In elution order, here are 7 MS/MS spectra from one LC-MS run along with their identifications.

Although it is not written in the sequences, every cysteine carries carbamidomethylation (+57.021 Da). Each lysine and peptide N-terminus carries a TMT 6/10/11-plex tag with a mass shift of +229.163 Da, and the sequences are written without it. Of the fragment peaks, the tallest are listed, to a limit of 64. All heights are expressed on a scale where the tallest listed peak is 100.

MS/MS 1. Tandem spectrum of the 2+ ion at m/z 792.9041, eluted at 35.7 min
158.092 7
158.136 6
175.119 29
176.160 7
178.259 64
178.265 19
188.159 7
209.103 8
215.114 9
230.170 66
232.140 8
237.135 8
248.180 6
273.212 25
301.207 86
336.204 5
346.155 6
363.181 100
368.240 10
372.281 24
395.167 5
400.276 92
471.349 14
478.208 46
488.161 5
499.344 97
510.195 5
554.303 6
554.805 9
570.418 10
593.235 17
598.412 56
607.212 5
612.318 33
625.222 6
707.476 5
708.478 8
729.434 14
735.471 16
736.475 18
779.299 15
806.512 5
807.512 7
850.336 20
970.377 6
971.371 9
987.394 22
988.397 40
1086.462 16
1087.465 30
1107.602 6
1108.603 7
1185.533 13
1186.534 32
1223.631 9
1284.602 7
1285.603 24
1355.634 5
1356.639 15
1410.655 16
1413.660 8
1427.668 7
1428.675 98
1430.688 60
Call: AVVVHAGEDDMGR
Conf.: 0.99
Other possibilities: nothing close
Modified residues: only the fixed ones; Precursor error: +0.5 ppm; Residues whose order the peaks leave open: G7-E8
Labelled peaks:
158.092 7 y1-NH3
158.136 6 ?
175.119 29 y1
176.160 7 ?
178.259 64 ?
178.265 19 ?
188.159 7 ?
209.103 8 int. HA
215.114 9 y2-NH3
230.170 66 cleaved tag
232.140 8 y2
237.135 8 int. VH
248.180 6 ?
273.212 25 a1
301.207 86 b1
336.204 5 int. VVH
346.155 6 y3-NH3
363.181 100 y3
368.240 10 ?
372.281 24 a2
395.167 5 int. HAGE
400.276 92 b2
471.349 14 a3
478.208 46 y4
488.161 5 ?
499.344 97 b3
510.195 5 ?
554.303 6 b9(2+)
554.805 9 ?
570.418 10 a4
593.235 17 y5
598.412 56 b4
607.212 5 ?
612.318 33 ?
625.222 6 ?
707.476 5 a5
708.478 8 ?
729.434 14 ?
735.471 16 b5
736.475 18 ?
779.299 15 y7
806.512 5 b6
807.512 7 ?
850.336 20 y8
970.377 6 y9-NH3
971.371 9 ?
987.394 22 y9
988.397 40 ?
1086.462 16 y10
1087.465 30 ?
1107.602 6 b9
1108.603 7 b9 iso1
1185.533 13 y11
1186.534 32 ?
1223.631 9 ?
1284.602 7 y12
1285.603 24 ?
1355.634 5 ?
1356.639 15 ?
1410.655 16 ?
1413.660 8 ?
1427.668 7 ?
1428.675 98 ?
1430.688 60 ?

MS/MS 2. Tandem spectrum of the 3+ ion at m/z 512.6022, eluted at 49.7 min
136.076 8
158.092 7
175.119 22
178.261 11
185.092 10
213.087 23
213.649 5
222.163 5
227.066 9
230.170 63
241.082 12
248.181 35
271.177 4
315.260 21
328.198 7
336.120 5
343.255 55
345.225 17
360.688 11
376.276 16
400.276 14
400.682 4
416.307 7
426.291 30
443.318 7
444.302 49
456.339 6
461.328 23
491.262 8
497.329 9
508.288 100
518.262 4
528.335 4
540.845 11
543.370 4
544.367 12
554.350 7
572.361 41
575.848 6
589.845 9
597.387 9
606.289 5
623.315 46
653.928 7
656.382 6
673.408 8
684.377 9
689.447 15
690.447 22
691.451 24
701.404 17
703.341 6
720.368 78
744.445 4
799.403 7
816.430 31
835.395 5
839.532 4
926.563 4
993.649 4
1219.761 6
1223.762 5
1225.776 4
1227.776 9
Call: LTQEDPDYGLR
Conf.: 0.99
Other possibilities: nothing close
Modified residues: only the fixed ones; Precursor error: +1.1 ppm; Residues whose order the peaks leave open: G9-L10
Labelled peaks:
136.076 8 Y immonium
158.092 7 y1-NH3
175.119 22 y1
178.261 11 ?
185.092 10 int. DP-CO
213.087 23 int. DP
213.649 5 ?
222.163 5 ?
227.066 9 ?
230.170 63 cleaved tag
241.082 12 ?
248.181 35 ?
271.177 4 y2-NH3
315.260 21 a1
328.198 7 y3-NH3
336.120 5 int. DYG
343.255 55 b1
345.225 17 y3
360.688 11 y6(2+)
376.276 16 ?
400.276 14 ?
400.682 4 ?
416.307 7 a2
426.291 30 b2-H2O
443.318 7 ?
444.302 49 b2
456.339 6 ?
461.328 23 ?
491.262 8 y4-NH3
497.329 9 ?
508.288 100 y4
518.262 4 ?
528.335 4 ?
540.845 11 ?
543.370 4 ?
544.367 12 a3
554.350 7 b3-H2O
572.361 41 b3
575.848 6 ?
589.845 9 ?
597.387 9 ?
606.289 5 y5-NH3
623.315 46 y5
653.928 7 ?
656.382 6 ?
673.408 8 a4
684.377 9 b4-NH3
689.447 15 ?
690.447 22 ?
691.451 24 ?
701.404 17 b4
703.341 6 y6-NH3
720.368 78 y6
744.445 4 ?
799.403 7 b5-NH3
816.430 31 b5
835.395 5 y7
839.532 4 ?
926.563 4 ?
993.649 4 ?
1219.761 6 ?
1223.762 5 ?
1225.776 4 ?
1227.776 9 ?

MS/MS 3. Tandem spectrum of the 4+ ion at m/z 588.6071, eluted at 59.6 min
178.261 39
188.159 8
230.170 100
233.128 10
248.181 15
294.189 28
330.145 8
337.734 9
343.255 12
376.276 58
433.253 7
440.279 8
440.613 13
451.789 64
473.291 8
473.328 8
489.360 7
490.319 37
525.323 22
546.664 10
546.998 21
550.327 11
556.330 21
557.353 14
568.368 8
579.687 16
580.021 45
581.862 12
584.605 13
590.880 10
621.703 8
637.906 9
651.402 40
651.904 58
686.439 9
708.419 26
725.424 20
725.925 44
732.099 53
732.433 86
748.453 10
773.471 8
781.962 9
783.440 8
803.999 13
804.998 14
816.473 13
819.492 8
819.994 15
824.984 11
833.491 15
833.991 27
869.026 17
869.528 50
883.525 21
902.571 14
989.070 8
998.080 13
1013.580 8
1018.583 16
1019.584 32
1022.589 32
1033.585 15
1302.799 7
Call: SKLDFLRPYSVPNK
Conf.: 0.99
Other possibilities: nothing close
Modified residues: only the fixed ones; Precursor error: +0.5 ppm; Residues whose order the peaks leave open: S1-K2, L3-D4, P8-Y9
Labelled peaks:
178.261 39 ?
188.159 8 ?
230.170 100 cleaved tag
233.128 10 ?
248.181 15 ?
294.189 28 y3(2+)
330.145 8 ?
337.734 9 b2(2+)
343.255 12 ?
376.276 58 y1
433.253 7 ?
440.279 8 b7(3+)
440.613 13 ?
451.789 64 b4(2+)
473.291 8 y2-NH3
473.328 8 ?
489.360 7 ?
490.319 37 y2
525.323 22 b5(2+)
546.664 10 ?
546.998 21 ?
550.327 11 ?
556.330 21 ?
557.353 14 ?
568.368 8 ?
579.687 16 ?
580.021 45 ?
581.862 12 b6(2+)
584.605 13 ?
590.880 10 ?
621.703 8 ?
637.906 9 ?
651.402 40 b7-NH3(2+)
651.904 58 b7-NH3(2+) iso1
686.439 9 y4
708.419 26 ?
725.424 20 y10(2+)
725.925 44 ?
732.099 53 ?
732.433 86 ?
748.453 10 ?
773.471 8 y5
781.962 9 ?
783.440 8 ?
803.999 13 ?
804.998 14 ?
816.473 13 ?
819.492 8 ?
819.994 15 ?
824.984 11 b10-NH3(2+)
833.491 15 b10(2+)
833.991 27 b10(2+) iso1
869.026 17 ?
869.528 50 ?
883.525 21 ?
902.571 14 b4
989.070 8 ?
998.080 13 ?
1013.580 8 ?
1018.583 16 ?
1019.584 32 ?
1022.589 32 ?
1033.585 15 y7
1302.799 7 ?

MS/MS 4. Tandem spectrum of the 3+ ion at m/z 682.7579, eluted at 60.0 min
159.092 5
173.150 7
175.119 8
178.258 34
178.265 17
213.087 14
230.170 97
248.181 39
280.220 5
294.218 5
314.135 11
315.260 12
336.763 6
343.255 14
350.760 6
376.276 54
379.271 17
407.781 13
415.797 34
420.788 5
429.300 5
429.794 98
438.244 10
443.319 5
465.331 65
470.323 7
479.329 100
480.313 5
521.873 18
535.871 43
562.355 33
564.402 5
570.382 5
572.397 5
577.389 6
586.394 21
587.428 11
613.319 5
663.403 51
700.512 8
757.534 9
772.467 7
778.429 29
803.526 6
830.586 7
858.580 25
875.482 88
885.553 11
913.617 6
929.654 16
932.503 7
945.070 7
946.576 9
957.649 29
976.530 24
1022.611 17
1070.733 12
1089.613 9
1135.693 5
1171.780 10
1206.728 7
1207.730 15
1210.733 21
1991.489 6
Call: KLGTVITPDTWK
Conf.: 0.99
Other possibilities: nothing close
Modified residues: only the fixed ones; Precursor error: +1.2 ppm; Residues whose order the peaks leave open: none
Labelled peaks:
159.092 5 W immonium
173.150 7 ?
175.119 8 ?
178.258 34 ?
178.265 17 ?
213.087 14 int. PD
230.170 97 cleaved tag
248.181 39 ?
280.220 5 ?
294.218 5 b1(2+)
314.135 11 int. TPD
315.260 12 ?
336.763 6 ?
343.255 14 ?
350.760 6 b2(2+)
376.276 54 y1
379.271 17 b3(2+)
407.781 13 ?
415.797 34 ?
420.788 5 b4-H2O(2+)
429.300 5 ?
429.794 98 b4(2+)
438.244 10 y5(2+)
443.319 5 ?
465.331 65 ?
470.323 7 b5-H2O(2+)
479.329 100 b5(2+)
480.313 5 ?
521.873 18 ?
535.871 43 b6(2+)
562.355 33 y2
564.402 5 ?
570.382 5 ?
572.397 5 ?
577.389 6 b7-H2O(2+)
586.394 21 b7(2+)
587.428 11 b1
613.319 5 ?
663.403 51 y3
700.512 8 b2
757.534 9 b3
772.467 7 ?
778.429 29 y4
803.526 6 ?
830.586 7 a4
858.580 25 b4
875.482 88 y5
885.553 11 ?
913.617 6 ?
929.654 16 a5
932.503 7 ?
945.070 7 ?
946.576 9 ?
957.649 29 b5
976.530 24 y6
1022.611 17 ?
1070.733 12 b6
1089.613 9 y7
1135.693 5 ?
1171.780 10 b7
1206.728 7 ?
1207.730 15 ?
1210.733 21 ?
1991.489 6 ?

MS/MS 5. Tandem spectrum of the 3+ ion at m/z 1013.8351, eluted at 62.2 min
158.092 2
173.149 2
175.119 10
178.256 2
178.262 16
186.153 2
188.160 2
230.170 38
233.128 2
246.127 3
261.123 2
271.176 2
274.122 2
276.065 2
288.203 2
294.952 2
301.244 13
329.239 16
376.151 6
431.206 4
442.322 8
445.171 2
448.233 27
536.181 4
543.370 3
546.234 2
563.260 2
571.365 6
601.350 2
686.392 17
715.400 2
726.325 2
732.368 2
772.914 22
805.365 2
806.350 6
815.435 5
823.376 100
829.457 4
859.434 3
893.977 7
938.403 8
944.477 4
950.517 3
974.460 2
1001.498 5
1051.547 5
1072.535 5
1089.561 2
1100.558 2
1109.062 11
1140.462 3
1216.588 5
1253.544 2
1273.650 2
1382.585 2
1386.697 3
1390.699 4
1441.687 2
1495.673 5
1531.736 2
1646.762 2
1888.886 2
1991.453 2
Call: VLEDEEGAKDIELSDDPYDCIR
Conf.: 0.99
Other possibilities: nothing close
Modified residues: only the fixed ones; Precursor error: +1.3 ppm; Residues whose order the peaks leave open: S14-D15
Labelled peaks:
158.092 2 y1-NH3
173.149 2 ?
175.119 10 y1
178.256 2 ?
178.262 16 ?
186.153 2 ?
188.160 2 ?
230.170 38 cleaved tag
233.128 2 int. PY-CO
246.127 3 int. CI-CO
261.123 2 int. PY
271.176 2 y2-NH3
274.122 2 int. CI
276.065 2 int. DC
288.203 2 y2
294.952 2 ?
301.244 13 a1
329.239 16 b1
376.151 6 int. DPY
431.206 4 y3-NH3
442.322 8 b2
445.171 2 ?
448.233 27 y3
536.181 4 int. PYDC
543.370 3 a3
546.234 2 y4-NH3
563.260 2 y4
571.365 6 b3
601.350 2 int. GAKD
686.392 17 b4
715.400 2 b9(2+)
726.325 2 y5
732.368 2 ?
772.914 22 b10(2+)
805.365 2 y6-H2O
806.350 6 y6-NH3
815.435 5 b5
823.376 100 y6
829.457 4 b11(2+)
859.434 3 ?
893.977 7 b12(2+)
938.403 8 y7
944.477 4 b6
950.517 3 b13(2+)
974.460 2 ?
1001.498 5 b7
1051.547 5 b15(2+)
1072.535 5 b8
1089.561 2 ?
1100.558 2 b16-NH3(2+)
1109.062 11 b16(2+)
1140.462 3 y9
1216.588 5 ?
1253.544 2 y10
1273.650 2 ?
1382.585 2 y11
1386.697 3 ?
1390.699 4 ?
1441.687 2 ?
1495.673 5 y12
1531.736 2 ?
1646.762 2 ?
1888.886 2 ?
1991.453 2 ?

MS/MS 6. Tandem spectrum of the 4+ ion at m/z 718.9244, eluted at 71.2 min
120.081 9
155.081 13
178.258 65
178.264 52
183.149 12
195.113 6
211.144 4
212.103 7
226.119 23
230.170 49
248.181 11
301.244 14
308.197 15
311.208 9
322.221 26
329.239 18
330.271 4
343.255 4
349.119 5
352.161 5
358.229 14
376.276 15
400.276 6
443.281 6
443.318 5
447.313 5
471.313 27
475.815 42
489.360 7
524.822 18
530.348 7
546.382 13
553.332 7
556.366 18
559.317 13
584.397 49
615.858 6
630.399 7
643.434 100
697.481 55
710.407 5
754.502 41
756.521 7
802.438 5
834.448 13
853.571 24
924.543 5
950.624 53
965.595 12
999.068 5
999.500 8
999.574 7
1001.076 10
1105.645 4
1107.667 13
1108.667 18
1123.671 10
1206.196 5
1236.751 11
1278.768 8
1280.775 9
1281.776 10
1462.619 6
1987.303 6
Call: QILLGPNTGLSGGM[+15.9949]PGALPPLPGKI
Conf.: 0.99
Other possibilities: nothing close
Modified residues: oxidation on M14; Precursor error: +0.8 ppm; Residues whose order the peaks leave open: P6-N7, T8-G9, S11-L18, K24-I25
Labelled peaks:
120.081 9 ?
155.081 13 int. GP
178.258 65 ?
178.264 52 ?
183.149 12 int. LP-CO
195.113 6 int. PP
211.144 4 int. LP
212.103 7 int. PN
226.119 23 int. PGA
230.170 49 cleaved tag
248.181 11 ?
301.244 14 ?
308.197 15 int. LPP
311.208 9 ?
322.221 26 y4(2+)
329.239 18 ?
330.271 4 ?
343.255 4 ?
349.119 5 int. SGGM[+15.9949]
352.161 5 ?
358.229 14 b1
376.276 15 ?
400.276 6 ?
443.281 6 ?
443.318 5 a2
447.313 5 ?
471.313 27 b2
475.815 42 y7(2+)
489.360 7 y2
524.822 18 ?
530.348 7 ?
546.382 13 y3
553.332 7 ?
556.366 18 ?
559.317 13 ?
584.397 49 b3
615.858 6 ?
630.399 7 ?
643.434 100 y4
697.481 55 b4
710.407 5 ?
754.502 41 b5
756.521 7 y5
802.438 5 ?
834.448 13 ?
853.571 24 y6
924.543 5 ?
950.624 53 y7
965.595 12 b7
999.068 5 ?
999.500 8 ?
999.574 7 ?
1001.076 10 ?
1105.645 4 ?
1107.667 13 ?
1108.667 18 ?
1123.671 10 b9
1206.196 5 ?
1236.751 11 b10
1278.768 8 ?
1280.775 9 ?
1281.776 10 ?
1462.619 6 ?
1987.303 6 ?

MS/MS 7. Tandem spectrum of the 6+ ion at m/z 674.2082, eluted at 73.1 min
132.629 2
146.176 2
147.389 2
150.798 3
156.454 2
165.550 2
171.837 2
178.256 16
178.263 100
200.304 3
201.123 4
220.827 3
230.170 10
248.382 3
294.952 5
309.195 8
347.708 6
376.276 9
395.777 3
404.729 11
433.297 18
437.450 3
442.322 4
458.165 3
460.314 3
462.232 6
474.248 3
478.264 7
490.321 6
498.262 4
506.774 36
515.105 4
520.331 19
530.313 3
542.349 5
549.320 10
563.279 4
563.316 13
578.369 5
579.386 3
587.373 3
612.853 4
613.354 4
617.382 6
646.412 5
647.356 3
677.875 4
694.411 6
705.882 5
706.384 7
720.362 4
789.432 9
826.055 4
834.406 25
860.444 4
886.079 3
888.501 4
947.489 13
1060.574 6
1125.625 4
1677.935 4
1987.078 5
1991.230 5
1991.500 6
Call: VIHDNFGIVEGLM[+15.9949]TTVHAITATQKTVDGPSGK
Conf.: 0.90
Other possibilities: nothing close
Modified residues: oxidation on M13; Precursor error: +0.9 ppm; Residues whose order the peaks leave open: V1-I2, E10-G11, L12-T25, D27-G28
Labelled peaks:
132.629 2 ?
146.176 2 ?
147.389 2 ?
150.798 3 ?
156.454 2 ?
165.550 2 ?
171.837 2 ?
178.256 16 ?
178.263 100 ?
200.304 3 ?
201.123 4 ?
220.827 3 ?
230.170 10 cleaved tag
248.382 3 ?
294.952 5 ?
309.195 8 y4(2+)
347.708 6 b4(2+)
376.276 9 y1
395.777 3 ?
404.729 11 b5(2+)
433.297 18 y2
437.450 3 ?
442.322 4 b2
458.165 3 ?
460.314 3 ?
462.232 6 ?
474.248 3 ?
478.264 7 b6(2+)
490.321 6 ?
498.262 4 b7-NH3(2+)
506.774 36 b7(2+)
515.105 4 ?
520.331 19 y3
530.313 3 ?
542.349 5 ?
549.320 10 ?
563.279 4 ?
563.316 13 b8(2+)
578.369 5 ?
579.386 3 b3
587.373 3 int. TQK
612.853 4 b9(2+)
613.354 4 b9(2+) iso1
617.382 6 y4
646.412 5 ?
647.356 3 ?
677.875 4 ?
694.411 6 b4
705.882 5 b11(2+)
706.384 7 b11(2+) iso1
720.362 4 ?
789.432 9 y6
826.055 4 ?
834.406 25 ?
860.444 4 ?
886.079 3 ?
888.501 4 y7
947.489 13 ?
1060.574 6 ?
1125.625 4 b8
1677.935 4 ?
1987.078 5 ?
1991.230 5 ?
1991.500 6 ?

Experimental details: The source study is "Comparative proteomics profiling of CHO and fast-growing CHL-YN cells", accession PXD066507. The analysed material came from Cricetulus griseus. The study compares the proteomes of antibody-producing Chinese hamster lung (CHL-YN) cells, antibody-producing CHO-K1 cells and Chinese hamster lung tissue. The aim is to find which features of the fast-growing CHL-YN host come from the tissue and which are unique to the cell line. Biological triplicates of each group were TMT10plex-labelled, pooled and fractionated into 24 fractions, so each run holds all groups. Sample details: tmt channels: CHO-K1-IgG cells, CHL-YN-IgG cells, lung tissue (triplicates); fraction: 23. Digestion enzyme: trypsin. Instrument: Orbitrap Fusion Lumos (fragmentation by HCD).